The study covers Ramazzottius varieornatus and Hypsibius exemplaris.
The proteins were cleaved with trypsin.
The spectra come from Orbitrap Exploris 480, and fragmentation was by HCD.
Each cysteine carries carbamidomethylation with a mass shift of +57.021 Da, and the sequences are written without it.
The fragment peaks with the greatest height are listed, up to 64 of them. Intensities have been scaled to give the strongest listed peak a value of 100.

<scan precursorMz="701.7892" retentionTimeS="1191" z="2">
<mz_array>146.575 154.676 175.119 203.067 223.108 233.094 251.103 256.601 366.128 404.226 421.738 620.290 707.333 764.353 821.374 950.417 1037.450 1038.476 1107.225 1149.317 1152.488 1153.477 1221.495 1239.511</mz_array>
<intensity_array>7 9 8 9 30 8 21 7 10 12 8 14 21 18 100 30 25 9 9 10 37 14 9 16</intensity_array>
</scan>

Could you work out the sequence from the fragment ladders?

For precursor m/z 701.7892 and charge 2+: neutral mass 1401.564 Da.

y-ion ladder, read starting at the C-terminus, from H2O plus a proton (19.018):
y1 175.119: +156.101 = R
y3 404.226: +229.107 = tentatively Q + T, order unknown
y(n) 707.333: +303.107 = a gap (residues unknown)
y(n) 764.353: +57.020 = G
y(n) 821.374: +57.021 = G
y(n) 950.417: +129.043 = E
y(n) 1037.450: +87.033 = S
y(n) 1152.488: +115.038 = D
y(n) 1239.511: +87.023 = S
Remaining mass between the last y ion and MH+: 163.06 = Y

For the b series, read from the N-terminus and start from a proton (1.007):
b2 251.103: +250.096 = tentatively S + Y, order unknown
b3 366.128: +115.025 = D

Result: YSDSEGG[303.107 Da][229.107 Da]R, incomplete where a mass is shown.

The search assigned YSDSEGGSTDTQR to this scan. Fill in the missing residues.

- STD: calculated 303.107, observed 303.107
- TQ: calculated 229.106, observed 229.107
Its calculated mass is 1401.564 Da, and the precursor gives 1401.564.

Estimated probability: 99%
Annotation:
175.119  y1
404.226  y3
707.333  y6
764.353  y7
821.374  y8
950.417  y9
1037.450  y10
1152.488  y11
1239.511  y12
251.103  b2
366.128  b3
1221.495  y12-H2O
233.094  b2-H2O
223.108  a2
203.067  internal SD